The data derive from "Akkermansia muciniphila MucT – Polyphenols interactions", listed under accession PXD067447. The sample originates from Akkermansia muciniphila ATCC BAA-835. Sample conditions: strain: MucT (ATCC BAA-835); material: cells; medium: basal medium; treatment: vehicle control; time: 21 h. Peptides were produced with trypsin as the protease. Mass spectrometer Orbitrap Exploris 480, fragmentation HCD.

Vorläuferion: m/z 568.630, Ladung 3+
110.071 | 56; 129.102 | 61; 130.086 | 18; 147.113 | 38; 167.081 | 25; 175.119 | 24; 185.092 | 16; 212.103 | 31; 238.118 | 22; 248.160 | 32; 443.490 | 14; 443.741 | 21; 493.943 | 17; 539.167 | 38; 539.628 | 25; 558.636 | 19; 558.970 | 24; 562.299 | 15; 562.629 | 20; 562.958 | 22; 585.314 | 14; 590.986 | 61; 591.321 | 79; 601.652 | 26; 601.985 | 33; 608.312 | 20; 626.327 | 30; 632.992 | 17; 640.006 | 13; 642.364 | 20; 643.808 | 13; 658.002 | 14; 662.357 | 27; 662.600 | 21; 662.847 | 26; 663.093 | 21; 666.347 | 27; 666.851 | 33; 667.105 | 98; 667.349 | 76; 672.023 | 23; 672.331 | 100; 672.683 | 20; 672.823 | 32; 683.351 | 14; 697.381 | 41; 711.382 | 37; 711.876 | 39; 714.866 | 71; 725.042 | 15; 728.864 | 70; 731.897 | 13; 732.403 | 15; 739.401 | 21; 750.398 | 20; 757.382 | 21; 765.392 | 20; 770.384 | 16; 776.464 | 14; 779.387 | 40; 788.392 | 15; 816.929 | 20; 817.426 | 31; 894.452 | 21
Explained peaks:
  147.113 y(1)
  248.160 y(2)
  585.314 b(5)
  643.808 b(11)^2
  728.864 b(13)^2
  779.387 b(14)^2
  129.102 y(1)-H2O
  130.086 y(1)-NH3
  770.384 b(14)-H2O^2
  562.629 parent-H2O^3
  562.958 parent-NH3^3
Shortlist:
* RMPVTAERDTEGITK | 90%
Modifications: none; Elemental formula: C70H122N22O25S; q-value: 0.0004; Taxon: Akkermansia muciniphila; Measured neutral mass: 1702.868 Da; Order not shown by the fragments: R1-T5, A6-E11, G12-I13